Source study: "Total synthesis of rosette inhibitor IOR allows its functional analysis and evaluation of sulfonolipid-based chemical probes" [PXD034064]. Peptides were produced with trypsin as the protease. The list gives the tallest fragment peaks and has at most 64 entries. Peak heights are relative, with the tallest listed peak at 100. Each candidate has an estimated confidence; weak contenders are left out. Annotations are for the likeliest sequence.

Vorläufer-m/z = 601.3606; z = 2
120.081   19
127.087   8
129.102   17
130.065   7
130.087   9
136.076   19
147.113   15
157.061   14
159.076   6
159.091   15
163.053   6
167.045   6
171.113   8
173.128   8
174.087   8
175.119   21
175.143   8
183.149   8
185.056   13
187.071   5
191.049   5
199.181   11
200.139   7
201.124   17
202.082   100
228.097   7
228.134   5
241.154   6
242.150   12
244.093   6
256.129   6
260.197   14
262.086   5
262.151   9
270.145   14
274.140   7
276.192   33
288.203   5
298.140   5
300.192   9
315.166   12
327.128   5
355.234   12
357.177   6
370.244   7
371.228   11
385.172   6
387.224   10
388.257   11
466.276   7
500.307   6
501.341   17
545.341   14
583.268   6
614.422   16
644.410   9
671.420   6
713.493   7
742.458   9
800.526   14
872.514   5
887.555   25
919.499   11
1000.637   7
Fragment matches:
m/z 129.102: y1-H2O
m/z 130.087: y1-NH3
m/z 147.113: y1
m/z 174.087: a2
m/z 185.056: b2-NH3
m/z 202.082: b2
m/z 256.129: SSV-H2O internal
m/z 260.197: y2
m/z 274.140: SSV internal
m/z 298.140: b3-NH3
m/z 300.192: SVI internal
m/z 315.166: b3
m/z 355.234: ILQ internal
m/z 370.244: y3-H2O
m/z 371.228: y3-NH3
m/z 385.172: b4-NH3
m/z 387.224: LSSV internal
m/z 388.257: y3
m/z 501.341: y4
m/z 614.422: y5
m/z 713.493: y6
m/z 800.526: y7
m/z 887.555: y8
m/z 1000.637: y9
Proposed peptide: SNLSSVILQLK (high, 99%)
Mods: none; Theoretical neutral mass: 1200.7078 Da; Mass error: -0.9 ppm; Intensity explained: 48%; Source protein: RNA helicase (PTSG_12843, F2UN04); Taxon: Salpingoeca rosetta; Order not fixed by the main ion series: S1-N2